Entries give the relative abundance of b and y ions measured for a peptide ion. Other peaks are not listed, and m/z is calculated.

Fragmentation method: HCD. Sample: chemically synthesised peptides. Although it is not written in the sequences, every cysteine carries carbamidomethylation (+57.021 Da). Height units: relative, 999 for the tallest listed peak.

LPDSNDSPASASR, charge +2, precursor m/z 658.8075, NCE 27
	pic 175.119 / 16 y1
	pic 211.144 / 47 b2
	pic 262.151 / 18 y2
	pic 326.171 / 47 b3
	pic 333.188 / 23 y3
	pic 413.203 / 28 b4
	pic 420.220 / 29 y4
	pic 491.257 / 14 y5
	pic 527.246 / 29 b5
	pic 553.739 / 11 y11^2
	pic 588.310 / 176 y6
	pic 602.265 / 999 y12^2
	pic 642.273 / 79 b6
	pic 675.342 / 177 y7
	pic 729.305 / 26 b7
	pic 790.369 / 72 y8
	pic 897.395 / 8 b9
	pic 904.412 / 68 y9
	pic 984.427 / 5 b10
	pic 991.444 / 96 y10
	pic 1055.464 / 8 b11
	pic 1106.471 / 167 y11
	pic 1142.496 / 6 b12
	pic 1203.524 / 37 y12

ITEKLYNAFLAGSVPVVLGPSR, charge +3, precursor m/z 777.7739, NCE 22
	pic 175.119 / 8 y1
	pic 215.139 / 13 b2
	pic 359.204 / 32 y3
	pic 412.753 / 283 y8^2
	pic 416.225 / 146 y4
	pic 462.287 / 22 y9^2
	pic 467.256 / 25 b8^2
	pic 529.309 / 50 y5
	pic 540.790 / 75 b9^2
	pic 569.833 / 15 y12^2
	pic 585.361 / 9 b5
	pic 597.332 / 165 b10^2
	pic 626.375 / 16 y13^2
	pic 628.378 / 40 y6
	pic 632.850 / 138 b11^2
	pic 661.361 / 105 b12^2
	pic 704.877 / 74 b13^2
	pic 727.446 / 15 y7
	pic 748.424 / 16 b6
	pic 754.411 / 26 b14^2
	pic 824.499 / 999 y8
	pic 862.467 / 9 b7
	pic 923.567 / 29 y9
	pic 933.504 / 46 b8
	pic 958.548 / 13 b18^2
	pic 1010.599 / 27 y10
	pic 1067.621 / 99 y11
	pic 1080.572 / 77 b9
	pic 1138.658 / 54 y12
	pic 1193.656 / 38 b10
	pic 1264.694 / 13 b11
	pic 1408.747 / 13 b13
	pic 1507.816 / 45 b14

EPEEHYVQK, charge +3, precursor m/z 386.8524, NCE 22
	pic 147.113 / 124 y1
	pic 275.171 / 67 y2
	pic 337.685 / 353 y5^2
	pic 374.240 / 90 y3
	pic 402.206 / 660 y6^2
	pic 466.727 / 999 y7^2
	pic 515.254 / 176 y8^2
	pic 537.303 / 191 y4
	pic 622.247 / 22 b5
	pic 674.362 / 37 y5

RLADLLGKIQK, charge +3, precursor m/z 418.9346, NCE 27
	pic 147.113 / 74 y1
	pic 228.632 / 7 b4^2
	pic 258.679 / 11 y4^2
	pic 270.192 / 12 b2
	pic 275.171 / 58 y2
	pic 285.174 / 6 b5^2
	pic 287.190 / 82 y5^2
	pic 341.230 / 32 b3
	pic 341.716 / 7 b6^2
	pic 343.732 / 121 y6^2
	pic 388.255 / 96 y3
	pic 400.274 / 111 y7^2
	pic 434.274 / 4 b8^2
	pic 456.257 / 825 b4
	pic 490.816 / 56 b9^2
	pic 493.306 / 4 y9^2
	pic 516.350 / 43 y4
	pic 549.848 / 4 y10^2
	pic 554.846 / 45 b10^2
	pic 569.341 / 999 b5
	pic 573.372 / 756 y5
	pic 682.425 / 111 b6
	pic 686.456 / 180 y6
	pic 739.446 / 60 b7
	pic 799.540 / 7 y7
	pic 867.541 / 23 b8
	pic 980.625 / 5 b9

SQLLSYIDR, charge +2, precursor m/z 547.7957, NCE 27
	pic 175.119 / 63 y1
	pic 216.098 / 999 b2
	pic 290.146 / 33 y2
	pic 327.166 / 2 y5^2
	pic 329.182 / 466 b3
	pic 383.708 / 4 y6^2
	pic 403.230 / 55 y3
	pic 440.250 / 7 y7^2
	pic 442.266 / 51 b4
	pic 504.280 / 8 y8^2
	pic 529.298 / 14 b5
	pic 566.293 / 147 y4
	pic 653.325 / 681 y5
	pic 692.361 / 3 b6
	pic 766.409 / 630 y6
	pic 805.445 / 2 b7
	pic 879.493 / 745 y7
	pic 1007.552 / 2 y8

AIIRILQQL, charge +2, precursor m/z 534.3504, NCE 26
	pic 132.102 / 105 y1
	pic 185.128 / 219 b2
	pic 260.160 / 213 y2
	pic 298.213 / 19 b3
	pic 340.745 / 16 b6^2
	pic 388.219 / 72 y3
	pic 404.774 / 174 b7^2
	pic 454.314 / 90 b4
	pic 468.803 / 172 b8^2
	pic 501.303 / 16 y4
	pic 567.398 / 131 b5
	pic 680.482 / 713 b6
	pic 770.488 / 85 y6
	pic 808.540 / 999 b7
	pic 883.572 / 232 y7
	pic 936.599 / 272 b8

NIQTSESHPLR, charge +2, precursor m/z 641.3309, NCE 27
	pic 175.119 / 126 y1
	pic 228.134 / 586 b2
	pic 288.203 / 26 y2
	pic 305.177 / 8 y5^2
	pic 356.193 / 337 b3
	pic 385.256 / 661 y3
	pic 413.214 / 24 y7^2
	pic 457.241 / 136 b4
	pic 463.738 / 36 y8^2
	pic 522.315 / 192 y4
	pic 527.767 / 736 y9^2
	pic 544.273 / 15 b5
	pic 584.309 / 246 y10^2
	pic 609.347 / 265 y5
	pic 673.315 / 23 b6
	pic 738.389 / 191 y6
	pic 760.347 / 34 b7
	pic 825.421 / 498 y7
	pic 897.406 / 143 b8
	pic 926.469 / 945 y8
	pic 994.459 / 8 b9
	pic 1054.528 / 999 y9
	pic 1107.543 / 43 b10
	pic 1167.612 / 5 y10

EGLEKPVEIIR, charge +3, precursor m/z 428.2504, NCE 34
	pic 175.119 / 409 y1
	pic 187.071 / 32 b2
	pic 201.147 / 14 y3^2
	pic 288.203 / 379 y2
	pic 300.155 / 17 b3
	pic 363.729 / 210 y6^2
	pic 401.287 / 620 y3
	pic 427.777 / 106 y7^2
	pic 492.298 / 10 y8^2
	pic 530.330 / 717 y4
	pic 548.840 / 5 y9^2
	pic 557.293 / 15 b5
	pic 577.351 / 26 y10^2
	pic 629.398 / 234 y5
	pic 726.451 / 999 y6
	pic 854.546 / 25 y7
	pic 983.588 / 24 y8